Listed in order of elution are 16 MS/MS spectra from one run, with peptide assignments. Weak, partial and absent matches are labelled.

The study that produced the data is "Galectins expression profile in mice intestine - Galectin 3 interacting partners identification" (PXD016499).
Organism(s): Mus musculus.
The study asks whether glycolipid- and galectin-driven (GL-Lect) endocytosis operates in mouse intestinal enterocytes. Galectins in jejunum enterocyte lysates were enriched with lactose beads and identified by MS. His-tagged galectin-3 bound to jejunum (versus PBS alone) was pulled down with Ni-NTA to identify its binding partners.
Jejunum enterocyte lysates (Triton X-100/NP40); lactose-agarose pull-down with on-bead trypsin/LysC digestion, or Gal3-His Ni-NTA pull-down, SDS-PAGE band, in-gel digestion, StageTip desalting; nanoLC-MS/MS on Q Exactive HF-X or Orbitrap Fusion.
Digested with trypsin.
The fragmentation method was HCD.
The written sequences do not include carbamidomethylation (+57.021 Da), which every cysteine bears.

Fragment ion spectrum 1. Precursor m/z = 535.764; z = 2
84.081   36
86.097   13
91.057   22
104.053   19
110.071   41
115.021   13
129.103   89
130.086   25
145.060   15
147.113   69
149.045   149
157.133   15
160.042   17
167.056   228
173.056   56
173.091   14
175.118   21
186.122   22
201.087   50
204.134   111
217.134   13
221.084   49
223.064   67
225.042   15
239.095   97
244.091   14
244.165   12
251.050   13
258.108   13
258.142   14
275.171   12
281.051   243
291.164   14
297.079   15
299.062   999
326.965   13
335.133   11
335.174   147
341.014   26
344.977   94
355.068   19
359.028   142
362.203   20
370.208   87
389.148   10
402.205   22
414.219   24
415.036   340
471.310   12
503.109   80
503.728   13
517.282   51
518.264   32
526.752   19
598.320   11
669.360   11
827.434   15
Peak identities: {"147.113": "y1 +K", "204.134": "y2 +G", "275.171": "y3 +A", "362.203": "y4 +S", "598.320": "y6 +HV", "669.360": "y7 +A", "827.434": "y9 +GT", "414.219": "y9 2+", "173.056": "b2 +DG", "244.091": "b3 +A", "129.103": "y1-H2O", "130.086": "y1-NH3", "186.122": "y2-H2O", "258.142": "y3-NH3", "145.060": "a2", "526.752": "parent-H2O 2+", "84.081": "immonium K-NH3", "110.071": "immonium H"}
Best match: DGAGTAHVSAGK
Est. probability: 90%
Alternative assignments: none found

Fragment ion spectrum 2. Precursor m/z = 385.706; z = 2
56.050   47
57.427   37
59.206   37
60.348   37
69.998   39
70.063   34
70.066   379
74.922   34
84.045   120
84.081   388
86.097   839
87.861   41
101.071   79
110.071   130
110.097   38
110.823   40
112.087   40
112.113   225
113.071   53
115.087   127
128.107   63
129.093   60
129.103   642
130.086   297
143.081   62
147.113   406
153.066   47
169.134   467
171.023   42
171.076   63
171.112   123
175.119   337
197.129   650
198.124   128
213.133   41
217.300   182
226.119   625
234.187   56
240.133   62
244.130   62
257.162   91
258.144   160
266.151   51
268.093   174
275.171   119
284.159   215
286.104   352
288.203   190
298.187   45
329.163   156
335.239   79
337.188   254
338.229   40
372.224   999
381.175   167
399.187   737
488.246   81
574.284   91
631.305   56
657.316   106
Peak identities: {"147.113": "y1 +K", "275.171": "y2 +Q", "372.224": "y3 +P", "244.130": "y4 2+ +D", "574.284": "y5 +S", "631.305": "y6 +G", "197.129": "b2 +[Delta:H(2)C(2)]-LG", "284.159": "b3 +S", "399.187": "b4 +D", "129.103": "y1-H2O", "130.086": "y1-NH3", "257.162": "y2-H2O", "258.144": "y2-NH3", "266.151": "b3-H2O", "381.175": "b4-H2O", "112.113": "a1", "169.134": "a2", "198.124": "internal PQ-CO", "226.119": "internal PQ", "70.066": "immonium P", "84.045": "immonium Q-NH3", "84.081": "immonium K-NH3", "86.097": "immonium L/I", "101.071": "immonium Q"}
Best match: [Delta:H(2)C(2)]-LGSDPQK
Est. probability: 90%
Alternative assignments: none found

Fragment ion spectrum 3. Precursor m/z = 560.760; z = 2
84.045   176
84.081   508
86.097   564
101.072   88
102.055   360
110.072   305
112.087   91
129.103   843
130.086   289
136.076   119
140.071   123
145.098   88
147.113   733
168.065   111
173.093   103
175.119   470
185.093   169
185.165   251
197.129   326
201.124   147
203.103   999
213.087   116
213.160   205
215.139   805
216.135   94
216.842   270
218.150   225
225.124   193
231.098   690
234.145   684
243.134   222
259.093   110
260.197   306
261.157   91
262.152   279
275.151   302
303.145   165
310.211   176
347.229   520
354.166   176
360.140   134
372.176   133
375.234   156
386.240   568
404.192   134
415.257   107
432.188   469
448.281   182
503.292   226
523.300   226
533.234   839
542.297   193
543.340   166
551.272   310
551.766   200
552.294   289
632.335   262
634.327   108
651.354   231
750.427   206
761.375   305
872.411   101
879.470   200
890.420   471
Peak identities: {"175.119": "y1 +R", "262.152": "y2 +S", "375.234": "y3 +L", "503.292": "y4 +Q", "632.335": "y5 +E", "761.375": "y6 +E", "890.420": "y7 +E", "231.098": "b2 +TE", "360.140": "b3 +E", "872.411": "y7-H2O", "213.087": "b2-H2O", "203.103": "a2", "84.045": "immonium E-H2O", "86.097": "immonium L/I", "101.072": "immonium Q", "102.055": "immonium E", "112.087": "immonium R-NH3"}
Best match: TEEEEQLSR
Est. probability: 99%
Alternative assignments: none found

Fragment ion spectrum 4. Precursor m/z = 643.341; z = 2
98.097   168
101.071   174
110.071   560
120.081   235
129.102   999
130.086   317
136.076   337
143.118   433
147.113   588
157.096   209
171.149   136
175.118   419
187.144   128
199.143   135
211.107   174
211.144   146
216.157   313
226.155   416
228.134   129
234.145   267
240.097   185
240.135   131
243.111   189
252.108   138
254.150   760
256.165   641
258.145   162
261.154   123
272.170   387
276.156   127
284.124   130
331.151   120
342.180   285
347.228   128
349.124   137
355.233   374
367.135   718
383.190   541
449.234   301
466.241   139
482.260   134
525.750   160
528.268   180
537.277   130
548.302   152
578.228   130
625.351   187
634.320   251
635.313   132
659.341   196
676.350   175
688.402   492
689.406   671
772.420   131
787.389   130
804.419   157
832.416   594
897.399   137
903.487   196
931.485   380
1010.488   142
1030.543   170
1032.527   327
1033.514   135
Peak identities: {"147.113": "y1 +K", "261.154": "y2 +N", "449.234": "y4 +ST", "548.302": "y5 +V", "804.419": "y7 +QQ", "903.487": "y8 +V", "1032.527": "y9 +E", "254.150": "b2 +[Delta:H(2)C(2)]-VQ", "383.190": "b3 +E", "482.260": "b4 +V", "129.102": "y1-H2O", "130.086": "y1-NH3", "659.341": "y6-NH3", "787.389": "y7-NH3", "98.097": "a1", "226.155": "a2", "101.071": "immonium Q"}
Best match: [Delta:H(2)C(2)]-VQEVQQVSTNK
Est. probability: 90%
Alternative assignments: none found

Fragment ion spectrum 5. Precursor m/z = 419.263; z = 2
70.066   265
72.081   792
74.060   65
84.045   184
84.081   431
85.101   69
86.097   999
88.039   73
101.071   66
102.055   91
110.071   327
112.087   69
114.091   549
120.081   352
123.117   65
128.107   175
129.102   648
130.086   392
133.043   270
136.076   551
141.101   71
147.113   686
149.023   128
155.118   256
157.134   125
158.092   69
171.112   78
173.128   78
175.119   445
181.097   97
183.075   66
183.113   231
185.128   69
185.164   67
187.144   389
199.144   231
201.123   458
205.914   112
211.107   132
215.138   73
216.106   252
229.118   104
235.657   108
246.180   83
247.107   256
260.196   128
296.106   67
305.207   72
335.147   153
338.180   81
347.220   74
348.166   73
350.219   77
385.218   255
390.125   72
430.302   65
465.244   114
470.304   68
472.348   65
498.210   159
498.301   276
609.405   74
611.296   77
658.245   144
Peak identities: {"147.113": "y1 +K", "260.196": "y2 +I", "472.348": "y4 +VI", "609.405": "y5 +H", "305.207": "y5 2+", "229.118": "b2 +[Acetyl]-VS", "465.244": "b4 +HV", "129.102": "y1-H2O", "130.086": "y1-NH3", "211.107": "b2-H2O", "348.166": "b3-H2O", "114.091": "a1", "201.123": "a2", "338.180": "a3", "350.219": "internal HVI", "72.081": "immonium V", "84.081": "immonium K-NH3", "86.097": "immonium L/I", "110.071": "immonium H"}
Best match: [Acetyl]-VSHVIIK
Est. probability: 85%
Alternative assignments: none found

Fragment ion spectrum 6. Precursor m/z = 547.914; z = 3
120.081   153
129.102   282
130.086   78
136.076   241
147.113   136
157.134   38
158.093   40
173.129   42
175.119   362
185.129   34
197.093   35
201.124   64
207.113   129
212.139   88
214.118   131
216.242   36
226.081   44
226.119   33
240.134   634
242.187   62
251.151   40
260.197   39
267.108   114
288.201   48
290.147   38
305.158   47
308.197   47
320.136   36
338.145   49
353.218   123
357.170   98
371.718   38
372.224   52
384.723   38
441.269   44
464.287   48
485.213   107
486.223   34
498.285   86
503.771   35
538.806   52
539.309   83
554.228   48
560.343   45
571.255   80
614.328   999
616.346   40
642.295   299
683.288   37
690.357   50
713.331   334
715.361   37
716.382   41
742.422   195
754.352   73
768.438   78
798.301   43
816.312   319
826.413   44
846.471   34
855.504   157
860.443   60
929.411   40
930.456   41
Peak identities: {"175.119": "y1 +R", "290.147": "y2 +D", "571.255": "y4 +H[Oxidation]Q", "642.295": "y5 +A", "713.331": "y6 +A", "357.170": "y6 2+", "826.413": "y7 +L", "267.108": "b2 +HE", "338.145": "b3 +A", "485.213": "b4 +F", "816.312": "b7 +ESD", "158.093": "y1-NH3", "554.228": "y4-NH3", "320.136": "b3-H2O", "798.301": "b7-H2O", "120.081": "immonium F"}
Best match: HEAFESDLAAH[Oxidation]QDR
Est. probability: 75%
Alternative assignments: none found

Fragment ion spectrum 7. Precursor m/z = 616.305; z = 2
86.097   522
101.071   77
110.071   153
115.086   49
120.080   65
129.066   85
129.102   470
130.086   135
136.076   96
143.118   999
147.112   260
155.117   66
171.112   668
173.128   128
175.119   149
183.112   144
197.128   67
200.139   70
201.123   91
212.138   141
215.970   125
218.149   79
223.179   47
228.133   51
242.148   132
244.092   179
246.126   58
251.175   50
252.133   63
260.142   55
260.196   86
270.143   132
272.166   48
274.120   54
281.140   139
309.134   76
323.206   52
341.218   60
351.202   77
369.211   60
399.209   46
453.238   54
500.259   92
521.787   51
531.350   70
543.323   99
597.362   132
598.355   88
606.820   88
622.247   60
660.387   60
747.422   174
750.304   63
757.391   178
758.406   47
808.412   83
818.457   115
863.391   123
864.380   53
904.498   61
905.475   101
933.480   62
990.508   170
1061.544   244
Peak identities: {"147.112": "y1 +K", "622.247": "y5", "750.304": "y6 +Q", "863.391": "y7 +L", "183.112": "b2 +[Delta:H(2)C(2)]-VG", "270.143": "b3 +S", "369.211": "b4 +V", "129.102": "y1-H2O", "130.086": "y1-NH3", "252.133": "b3-H2O", "351.202": "b4-H2O", "155.117": "a2", "242.148": "a3", "341.218": "a4", "86.097": "immonium L/I", "101.071": "immonium Q"}
Best match: [Delta:H(2)C(2)]-VGSVLQEGCEK
Est. probability: 85%
Alternative assignments: none found

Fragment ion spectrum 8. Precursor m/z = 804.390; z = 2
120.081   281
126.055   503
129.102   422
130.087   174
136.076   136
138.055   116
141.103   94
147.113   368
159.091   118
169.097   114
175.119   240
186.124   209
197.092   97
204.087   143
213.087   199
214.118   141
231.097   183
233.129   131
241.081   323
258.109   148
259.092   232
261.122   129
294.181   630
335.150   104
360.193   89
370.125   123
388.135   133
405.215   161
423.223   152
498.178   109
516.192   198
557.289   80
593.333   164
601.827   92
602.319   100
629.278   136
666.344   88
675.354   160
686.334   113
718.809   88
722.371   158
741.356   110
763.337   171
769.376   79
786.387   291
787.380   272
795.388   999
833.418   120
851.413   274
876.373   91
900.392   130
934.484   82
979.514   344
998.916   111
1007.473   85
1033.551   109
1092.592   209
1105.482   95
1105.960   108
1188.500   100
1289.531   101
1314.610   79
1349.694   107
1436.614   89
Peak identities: {"147.113": "y1 +K", "294.181": "y2 +F", "423.223": "y3 +E", "593.333": "y5 +GI", "722.371": "y6 +E", "851.413": "y7 +E", "979.514": "y8 +K", "1092.592": "y9 +L", "1349.694": "y11 +EQ", "675.354": "y11 2+", "259.092": "b2 +[Acetyl]-SE", "388.135": "b3 +E", "516.192": "b4 +Q", "629.278": "b5 +L", "1314.610": "b11", "129.102": "y1-H2O", "130.087": "y1-NH3", "405.215": "y3-H2O", "601.827": "y10-H2O 2+", "602.319": "y10-NH3 2+", "666.344": "y11-H2O 2+", "241.081": "b2-H2O", "370.125": "b3-H2O", "498.178": "b4-H2O", "231.097": "a2", "795.388": "parent-H2O 2+", "258.109": "internal EQ", "120.081": "immonium F"}
Best match: [Acetyl]-SEEQLKEEGIEFK
Est. probability: 85%
Alternative assignments: none found

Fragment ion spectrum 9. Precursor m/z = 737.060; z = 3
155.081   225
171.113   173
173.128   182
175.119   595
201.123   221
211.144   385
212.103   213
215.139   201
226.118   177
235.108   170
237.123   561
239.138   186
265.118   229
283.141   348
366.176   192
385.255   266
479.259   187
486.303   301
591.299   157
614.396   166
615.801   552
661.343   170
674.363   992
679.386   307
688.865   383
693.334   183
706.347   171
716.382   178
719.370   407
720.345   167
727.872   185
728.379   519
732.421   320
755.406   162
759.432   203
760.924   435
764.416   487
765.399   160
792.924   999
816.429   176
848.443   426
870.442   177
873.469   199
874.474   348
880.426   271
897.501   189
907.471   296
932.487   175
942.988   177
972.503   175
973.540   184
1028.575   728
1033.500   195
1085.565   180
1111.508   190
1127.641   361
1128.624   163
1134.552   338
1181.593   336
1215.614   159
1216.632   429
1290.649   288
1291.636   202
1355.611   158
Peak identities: {"175.119": "y1 +R", "385.255": "y3 +PI", "486.303": "y4 +T", "614.396": "y5 +K", "1028.575": "y9", "1127.641": "y10 +V", "679.386": "y12 2+ +MV", "764.416": "y14 2+ +P[Oxidation]G", "792.924": "y15 2+ +G", "907.471": "y17 2+ +TQ", "942.988": "y18 2+ +A", "171.113": "b2 +IG", "1181.593": "b13", "755.406": "y14-H2O 2+", "848.443": "y16-NH3 2+", "479.259": "b6-H2O", "212.103": "internal GGP", "226.118": "internal GPA", "283.141": "internal GGPA"}
Best match: IGGPATQGP[Oxidation]GMVVGDELKTPIR
Est. probability: 60%
Alternative assignments: IGGPATQGPGM[Oxidation]VVGDELKTPIR, probability 40%
The doubt is over which residue is modified.

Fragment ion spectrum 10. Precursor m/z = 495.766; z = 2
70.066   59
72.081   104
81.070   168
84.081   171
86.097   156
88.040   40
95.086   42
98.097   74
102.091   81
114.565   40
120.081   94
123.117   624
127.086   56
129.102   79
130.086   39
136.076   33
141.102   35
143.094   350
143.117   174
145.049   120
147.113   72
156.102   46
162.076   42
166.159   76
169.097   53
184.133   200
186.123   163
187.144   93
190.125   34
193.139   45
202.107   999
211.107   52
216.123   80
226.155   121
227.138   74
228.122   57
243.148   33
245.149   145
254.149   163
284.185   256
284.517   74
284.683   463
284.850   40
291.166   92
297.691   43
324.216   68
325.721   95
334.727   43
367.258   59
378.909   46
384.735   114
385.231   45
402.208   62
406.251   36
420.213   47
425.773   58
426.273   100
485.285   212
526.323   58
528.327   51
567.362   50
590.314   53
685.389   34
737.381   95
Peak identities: {"147.113": "y1 +K", "291.166": "y3 +SG", "420.213": "y4 +E", "590.314": "y6 +GI", "737.381": "y7 +F", "254.149": "b2 +[Delta:H(2)C(2)]-VQ", "129.102": "y1-H2O", "130.086": "y1-NH3", "186.123": "y2-H2O", "98.097": "a1", "226.155": "a2", "72.081": "immonium V", "84.081": "immonium K-NH3", "86.097": "immonium L/I", "120.081": "immonium F"}
Best match: [Delta:H(2)C(2)]-VQFGIESGK
Est. probability: 75%
Alternative assignments: none found

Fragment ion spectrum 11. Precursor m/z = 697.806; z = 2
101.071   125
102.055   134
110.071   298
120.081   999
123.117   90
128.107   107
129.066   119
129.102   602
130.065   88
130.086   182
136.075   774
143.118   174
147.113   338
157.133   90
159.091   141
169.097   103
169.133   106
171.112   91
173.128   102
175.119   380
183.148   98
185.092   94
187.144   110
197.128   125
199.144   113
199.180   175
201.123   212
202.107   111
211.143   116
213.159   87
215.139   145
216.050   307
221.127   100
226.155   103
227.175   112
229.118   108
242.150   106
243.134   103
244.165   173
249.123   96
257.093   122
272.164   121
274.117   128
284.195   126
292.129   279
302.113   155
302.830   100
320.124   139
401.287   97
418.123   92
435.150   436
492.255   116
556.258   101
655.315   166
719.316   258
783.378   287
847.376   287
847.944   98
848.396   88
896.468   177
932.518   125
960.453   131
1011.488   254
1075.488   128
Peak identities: {"175.119": "y1 +R", "556.258": "y4 +FSM[Oxidation]", "719.316": "y5 +Y", "847.376": "y6 +Q", "960.453": "y7 +I", "1075.488": "y8 +D", "320.124": "b2 +[Acetyl]-NY", "435.150": "b3 +D", "492.255": "y4-CH4SO", "655.315": "y5-CH4SO", "783.378": "y6-CH4SO", "896.468": "y7-CH4SO", "1011.488": "y8-CH4SO", "302.113": "b2-H2O", "418.123": "b3-NH3", "129.066": "a1", "292.129": "a2", "101.071": "immonium Q", "120.081": "immonium F", "136.075": "immonium Y"}
Best match: [Acetyl]-NYDIQYFSM[Oxidation]R
Est. probability: 80%
Alternative assignments: none found

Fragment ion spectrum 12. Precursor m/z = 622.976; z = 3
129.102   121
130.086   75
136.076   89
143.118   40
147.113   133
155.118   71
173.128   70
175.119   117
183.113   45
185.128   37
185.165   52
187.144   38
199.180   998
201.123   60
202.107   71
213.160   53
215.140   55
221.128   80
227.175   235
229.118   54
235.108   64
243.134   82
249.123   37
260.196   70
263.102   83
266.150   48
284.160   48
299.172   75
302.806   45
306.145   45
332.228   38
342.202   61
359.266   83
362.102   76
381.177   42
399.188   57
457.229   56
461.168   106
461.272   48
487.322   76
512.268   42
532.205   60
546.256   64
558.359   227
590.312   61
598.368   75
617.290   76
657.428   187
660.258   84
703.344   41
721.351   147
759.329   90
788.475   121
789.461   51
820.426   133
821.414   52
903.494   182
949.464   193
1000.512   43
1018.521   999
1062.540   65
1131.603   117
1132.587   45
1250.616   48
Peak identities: {"147.113": "y1 +K", "332.228": "y3 +GK", "461.272": "y4 +E", "590.312": "y5 +E", "721.351": "y6 +M", "820.426": "y7 +V", "949.464": "y8 +E", "1062.540": "y9 +I", "1250.616": "y11 +ST", "284.160": "b2 +[Acetyl]-LQ", "399.188": "b3 +D", "546.256": "b4 +F", "617.290": "b5 +A", "129.102": "y1-H2O", "130.086": "y1-NH3", "703.344": "y6-H2O", "266.150": "b2-H2O", "381.177": "b3-H2O"}
Best match: [Acetyl]-LQDFASTIEVMEEGKK
Est. probability: 85%
Alternative assignments: none found

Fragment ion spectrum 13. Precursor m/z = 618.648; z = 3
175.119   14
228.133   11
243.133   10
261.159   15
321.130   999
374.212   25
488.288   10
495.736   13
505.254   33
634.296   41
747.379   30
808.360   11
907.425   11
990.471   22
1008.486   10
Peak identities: {"175.119": "y1 +R", "374.212": "y4 +GAA", "505.254": "y5 +M", "634.296": "y6 +E", "747.379": "y7 +L", "808.360": "b7", "907.425": "b8 +V", "1008.486": "b9 +T", "990.471": "b9-H2O", "495.736": "b9-H2O 2+", "243.133": "a2"}
Best match: [Acetyl]-LDTHPAMVTVLEMGAAR
Est. probability: 75%
Alternative assignments: none found

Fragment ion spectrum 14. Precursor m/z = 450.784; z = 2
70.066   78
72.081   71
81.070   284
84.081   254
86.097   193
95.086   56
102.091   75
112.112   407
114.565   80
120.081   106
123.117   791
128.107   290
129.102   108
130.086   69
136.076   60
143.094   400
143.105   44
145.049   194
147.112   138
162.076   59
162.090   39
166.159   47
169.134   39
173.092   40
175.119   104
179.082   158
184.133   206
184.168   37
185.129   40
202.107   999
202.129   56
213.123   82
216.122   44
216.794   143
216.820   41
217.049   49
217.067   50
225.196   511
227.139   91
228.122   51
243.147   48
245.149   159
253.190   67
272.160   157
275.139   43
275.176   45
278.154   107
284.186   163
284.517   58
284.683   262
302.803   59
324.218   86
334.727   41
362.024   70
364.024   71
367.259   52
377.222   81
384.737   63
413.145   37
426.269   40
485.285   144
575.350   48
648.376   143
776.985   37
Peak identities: {"147.112": "y1 +K", "278.154": "y2 +M", "377.222": "y3 +V", "648.376": "y6 +TAV", "253.190": "b2 +[Delta:H(2)C(2)]-LI", "129.102": "y1-H2O", "130.086": "y1-NH3", "112.112": "a1", "225.196": "a2", "272.160": "internal TAV", "72.081": "immonium V", "84.081": "immonium K-NH3", "86.097": "immonium L/I"}
Best match: [Delta:H(2)C(2)]-LITAVVMK
Est. probability: 50%
Alternative assignments: none found

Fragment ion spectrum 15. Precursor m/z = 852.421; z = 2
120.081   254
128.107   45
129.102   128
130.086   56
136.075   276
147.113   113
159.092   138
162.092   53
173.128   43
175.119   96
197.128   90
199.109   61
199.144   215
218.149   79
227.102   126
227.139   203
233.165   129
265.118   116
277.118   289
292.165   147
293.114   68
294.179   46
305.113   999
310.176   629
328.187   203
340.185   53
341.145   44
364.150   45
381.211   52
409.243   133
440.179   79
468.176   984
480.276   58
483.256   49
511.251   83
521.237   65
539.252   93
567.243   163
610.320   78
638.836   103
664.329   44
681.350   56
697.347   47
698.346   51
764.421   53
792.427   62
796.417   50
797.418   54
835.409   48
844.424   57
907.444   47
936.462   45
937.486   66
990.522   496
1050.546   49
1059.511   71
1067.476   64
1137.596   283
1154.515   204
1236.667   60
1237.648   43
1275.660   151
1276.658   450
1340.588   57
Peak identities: {"147.113": "y1 +K", "310.176": "y2 +Y", "381.211": "y3 +A", "480.276": "y4 +V", "764.421": "y7 +NGL", "990.522": "y9 +PE", "1137.596": "y10 +F", "1236.667": "y11 +V", "305.113": "b2 +[Delta:H(2)C(2)]-YD", "468.176": "b3 +Y", "567.243": "b4 +V", "129.102": "y1-H2O", "130.086": "y1-NH3", "292.165": "y2-H2O", "610.320": "y11-NH3 2+", "162.092": "a1", "277.118": "a2", "440.179": "a3", "539.252": "a4", "199.109": "internal PE-CO", "227.102": "internal PE", "341.145": "internal PEN", "511.251": "internal PENGL", "120.081": "immonium F", "136.075": "immonium Y"}
Best match: [Delta:H(2)C(2)]-YDYVFPENGLVAYK
Est. probability: 90%
Alternative assignments: none found

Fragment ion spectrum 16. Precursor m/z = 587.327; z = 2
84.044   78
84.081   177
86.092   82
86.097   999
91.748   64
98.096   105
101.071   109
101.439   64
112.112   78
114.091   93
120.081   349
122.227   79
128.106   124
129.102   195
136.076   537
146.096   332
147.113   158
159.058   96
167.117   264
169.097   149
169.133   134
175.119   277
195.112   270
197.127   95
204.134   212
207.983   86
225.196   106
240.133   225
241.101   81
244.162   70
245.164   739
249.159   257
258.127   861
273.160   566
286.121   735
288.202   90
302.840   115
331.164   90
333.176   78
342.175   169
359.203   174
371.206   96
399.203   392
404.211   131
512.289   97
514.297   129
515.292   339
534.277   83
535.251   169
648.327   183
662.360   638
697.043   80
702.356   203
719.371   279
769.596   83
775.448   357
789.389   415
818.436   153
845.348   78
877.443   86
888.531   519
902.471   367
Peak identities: {"175.119": "y1 +R", "359.203": "y3 +PS", "515.292": "y5 +GV", "662.360": "y6 +F", "775.448": "y7 +I", "888.531": "y8 +L", "286.121": "b2 +[Delta:H(2)C(2)]-CV", "399.203": "b3 +L", "512.289": "b4 +I", "342.175": "y3-NH3", "159.058": "a1", "258.127": "a2", "371.206": "a3", "169.133": "internal VP-CO", "197.127": "internal VP", "86.097": "immonium L/I", "120.081": "immonium F"}
Best match: [Delta:H(2)C(2)]-CVLIFGVPSR
Est. probability: 85%
Alternative assignments: none found